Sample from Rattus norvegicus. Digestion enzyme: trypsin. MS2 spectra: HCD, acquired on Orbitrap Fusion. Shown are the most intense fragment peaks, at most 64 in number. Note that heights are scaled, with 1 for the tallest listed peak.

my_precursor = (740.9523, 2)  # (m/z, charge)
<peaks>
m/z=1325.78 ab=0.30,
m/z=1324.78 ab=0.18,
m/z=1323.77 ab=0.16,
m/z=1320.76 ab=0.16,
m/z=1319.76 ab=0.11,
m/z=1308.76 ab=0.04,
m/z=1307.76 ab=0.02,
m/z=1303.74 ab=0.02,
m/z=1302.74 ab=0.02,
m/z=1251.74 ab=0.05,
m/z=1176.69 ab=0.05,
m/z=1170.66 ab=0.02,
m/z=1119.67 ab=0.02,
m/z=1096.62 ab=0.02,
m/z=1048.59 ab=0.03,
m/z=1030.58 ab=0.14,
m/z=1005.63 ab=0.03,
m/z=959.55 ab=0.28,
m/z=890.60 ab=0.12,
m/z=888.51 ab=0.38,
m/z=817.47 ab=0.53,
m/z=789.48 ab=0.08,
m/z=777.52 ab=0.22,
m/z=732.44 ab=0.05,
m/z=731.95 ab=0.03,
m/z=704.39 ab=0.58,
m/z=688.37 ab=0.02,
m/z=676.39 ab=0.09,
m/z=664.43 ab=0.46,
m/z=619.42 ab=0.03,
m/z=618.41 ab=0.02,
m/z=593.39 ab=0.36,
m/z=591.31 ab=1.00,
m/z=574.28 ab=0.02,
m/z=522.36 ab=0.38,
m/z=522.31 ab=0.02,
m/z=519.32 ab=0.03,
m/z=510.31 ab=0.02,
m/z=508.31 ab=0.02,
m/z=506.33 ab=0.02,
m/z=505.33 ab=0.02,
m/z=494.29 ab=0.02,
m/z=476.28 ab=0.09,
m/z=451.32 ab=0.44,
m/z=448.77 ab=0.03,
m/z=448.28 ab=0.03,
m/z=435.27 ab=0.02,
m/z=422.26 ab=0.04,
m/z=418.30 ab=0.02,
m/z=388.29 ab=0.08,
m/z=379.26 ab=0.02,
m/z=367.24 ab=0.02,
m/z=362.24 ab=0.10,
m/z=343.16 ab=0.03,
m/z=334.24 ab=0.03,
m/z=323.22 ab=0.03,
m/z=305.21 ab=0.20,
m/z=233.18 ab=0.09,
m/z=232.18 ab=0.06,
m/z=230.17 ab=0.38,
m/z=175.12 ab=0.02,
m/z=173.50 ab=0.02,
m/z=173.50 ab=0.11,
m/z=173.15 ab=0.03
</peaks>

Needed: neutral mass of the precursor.
Multiplying (m/z − 1.00728) by 2 gives a neutral mass of 1479.890 Da.

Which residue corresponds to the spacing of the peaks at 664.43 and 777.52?
Gap of 113.09 observed, consistent with residue mass 113.08 for leucine or isoleucine (L/I).

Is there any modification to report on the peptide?
Yes: a TMTpro tag on the N-terminus and a TMTpro tag on K9.

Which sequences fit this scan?
(tmtpro)-GNDIIAAAK(tmtpro)
Match probability: 0.99

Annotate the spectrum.
- 305.21: tag ion
- 334.24: a1
- 343.16: internal NDI
- 362.24: b1
- 448.28: a2
- 451.32: y1
- 476.28: b2
- 505.33: y2-NH3
- 522.36: y2
- 574.28: b3-NH3
- 591.31: b3
- 593.39: y3
- 664.43: y4
- 676.39: a4
- 704.39: b4
- 731.95: prec-H2O(2+)
- 732.44: prec-NH3(2+)
- 777.52: y5
- 789.48: a5
- 817.47: b5
- 888.51: b6
- 890.60: y6
- 959.55: b7
- 1005.63: y7
- 1030.58: b8
- 1119.67: y8

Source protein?
Vinculin (Vcl, P85972), residues 916 to 924.

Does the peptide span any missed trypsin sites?
No missed cleavages.